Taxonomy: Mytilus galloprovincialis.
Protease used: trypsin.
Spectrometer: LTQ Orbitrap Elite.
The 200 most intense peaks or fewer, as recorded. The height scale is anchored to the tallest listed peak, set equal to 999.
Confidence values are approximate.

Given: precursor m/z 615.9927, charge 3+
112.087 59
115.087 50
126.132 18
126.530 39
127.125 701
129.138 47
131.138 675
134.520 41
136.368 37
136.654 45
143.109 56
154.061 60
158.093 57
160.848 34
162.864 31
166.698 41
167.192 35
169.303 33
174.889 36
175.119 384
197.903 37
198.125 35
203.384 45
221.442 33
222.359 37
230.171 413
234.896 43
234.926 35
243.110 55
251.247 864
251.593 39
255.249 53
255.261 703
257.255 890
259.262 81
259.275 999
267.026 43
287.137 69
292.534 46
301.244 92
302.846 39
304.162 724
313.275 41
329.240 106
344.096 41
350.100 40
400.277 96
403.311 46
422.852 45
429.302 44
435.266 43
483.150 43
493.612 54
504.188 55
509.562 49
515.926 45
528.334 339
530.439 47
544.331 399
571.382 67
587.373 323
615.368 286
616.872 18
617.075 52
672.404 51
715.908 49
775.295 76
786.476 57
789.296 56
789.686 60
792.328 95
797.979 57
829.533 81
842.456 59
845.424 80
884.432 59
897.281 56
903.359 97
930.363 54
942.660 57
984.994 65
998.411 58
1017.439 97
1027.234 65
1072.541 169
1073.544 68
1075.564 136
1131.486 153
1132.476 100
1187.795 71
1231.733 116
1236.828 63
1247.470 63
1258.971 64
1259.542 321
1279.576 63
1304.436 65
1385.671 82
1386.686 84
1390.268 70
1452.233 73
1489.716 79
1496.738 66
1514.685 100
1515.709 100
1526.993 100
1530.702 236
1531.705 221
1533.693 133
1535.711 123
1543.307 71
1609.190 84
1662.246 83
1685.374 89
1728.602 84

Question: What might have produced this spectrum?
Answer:
  (+229.16)-K(+229.16)QGGPQNQMDER, secure

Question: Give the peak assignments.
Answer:
| m/z | ion |
|---|---|
| 112.087 | immonium R-NH3 |
| 126.132 | reporter |
| 127.125 | reporter |
| 129.138 | reporter |
| 131.138 | reporter |
| 158.093 | y(1)-NH3 |
| 175.119 | y(1) |
| 230.171 | whole tag |
| 287.137 | y(2)-NH3 |
| 304.162 | y(2) |
| 775.295 | y(6)-NH3 |
| 792.328 | y(6) |
| 829.533 | b(4) |
| 903.359 | y(7)-NH3 |
| 1017.439 | y(8) |
| 1131.486 | y(10) |
| 1259.542 | y(11) |

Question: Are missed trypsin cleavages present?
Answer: Yes; the enzyme missed 1, after K1.

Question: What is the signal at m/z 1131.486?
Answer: m/z: 1131.486 | Ion: y(10) | Description: the last 10 residues (GGPQNQMDER), charge 1+